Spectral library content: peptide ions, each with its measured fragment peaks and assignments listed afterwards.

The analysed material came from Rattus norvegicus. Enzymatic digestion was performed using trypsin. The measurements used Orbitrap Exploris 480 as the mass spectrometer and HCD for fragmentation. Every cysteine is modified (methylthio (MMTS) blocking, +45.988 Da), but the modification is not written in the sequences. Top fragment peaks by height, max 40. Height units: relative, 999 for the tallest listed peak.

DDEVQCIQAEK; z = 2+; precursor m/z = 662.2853
129.102[117] [y1-H2O]
130.086[77] [y1-NH3]
147.113[188] [y1]
175.119[103]
183.113[71]
185.056[150]
201.123[94]
203.066[237] [a2]
228.134[91] [internal-VQ]
231.061[733] [b2]
243.109[55]
245.076[87] [internal-DE]
258.144[63] [y2-H2O]
268.165[84]
276.160[69]
332.110[102] [a3]
342.093[104] [b3-H2O]
347.192[195] [y3]
360.104[999] [b3]
391.146[82] [internal-QCI]
413.164[73]
457.243[60] [y4-H2O]
458.226[110] [y4-NH3]
459.169[112] [b4]
475.250[216] [y4]
566.274[155]
588.336[147] [y5]
614.801[739]
737.333[555] [y6]
847.382[122] [y7-H2O]
848.365[384] [y7-NH3]
865.390[767] [y7]
909.469[67]
923.457[68]
924.460[97]
964.458[333] [y8]
1080.572[61]
1093.500[83] [y9]
1131.545[242]
1228.594[64]
Assignment confidence: almost certain, 99%

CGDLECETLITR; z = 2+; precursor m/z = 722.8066
110.071[253]
120.081[527]
122.010[135] [a1]
129.103[215]
136.076[372]
143.118[144]
147.113[166]
175.120[291] [y1]
183.149[367]
185.128[130]
185.164[125]
187.144[239]
201.124[247]
211.145[224]
213.161[141]
215.139[165]
276.168[170] [y2]
322.053[791] [b3]
369.218[139]
389.252[142] [y3]
407.141[135]
482.300[162]
603.384[226] [y5]
621.389[127]
645.333[150]
665.360[306]
732.426[274] [y6]
750.432[188]
760.362[311]
865.452[459]
873.443[323]
881.424[999] [y7]
899.410[124]
964.523[375]
1010.465[819] [y8]
1076.441[159]
1077.625[183]
1123.545[169] [y9]
1148.648[124]
1235.679[399]
Assignment confidence: almost certain, 99%

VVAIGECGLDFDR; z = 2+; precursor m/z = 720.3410
110.071[528]
120.081[428] [imm(F)]
129.102[247]
136.076[395]
143.117[82] [internal-VA-CO]
147.113[165]
157.133[200] [internal-AI-CO]
169.098[69]
171.112[81] [internal-VA]
171.149[419] [a2]
175.119[224] [y1]
185.129[104] [internal-AI]
185.164[82]
187.145[74]
199.144[469] [b2]
215.139[82]
223.155[610]
249.159[126]
251.150[451]
270.181[447] [b3]
277.157[76]
280.167[68]
437.215[98] [y3]
514.367[93]
711.402[131]
722.338[88]
871.340[186] [y7]
944.568[66]
964.507[71]
1000.396[145]
1031.596[107]
1057.408[801] [y9]
1062.552[108]
1063.564[113]
1163.617[72]
1170.492[231] [y10]
1189.663[999]
1241.526[376] [y11]
1302.746[186]
1303.776[106]
Assignment confidence: almost certain, 99%

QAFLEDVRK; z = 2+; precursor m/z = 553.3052
120.081[496] [imm(F)]
129.102[162] [y1-H2O]
136.076[331]
141.102[73]
143.118[126]
147.113[109] [y1]
154.097[105]
155.081[148]
169.097[100]
172.108[234] [a2]
182.092[206] [b2-H2O]
185.165[337]
200.103[237] [b2]
213.160[136]
233.165[77]
235.144[293]
263.139[108]
274.188[105]
330.143[93] [b3-NH3]
347.171[155] [b3]
380.222[121] [y6++]
384.698[150]
402.282[515] [y3]
453.757[123] [y7++]
480.252[173] [b8++]
517.310[267] [y4]
544.299[801] [precursor-H2O++]
544.794[999] [precursor-NH3++]
646.352[587] [y5]
648.322[78]
686.312[159] [b6-H2O]
716.387[162]
759.436[437] [y6]
763.344[93]
768.389[238]
787.381[98]
845.436[216]
892.392[207]
906.504[614] [y7]
977.539[136] [y8]
Assignment confidence: almost certain, 99%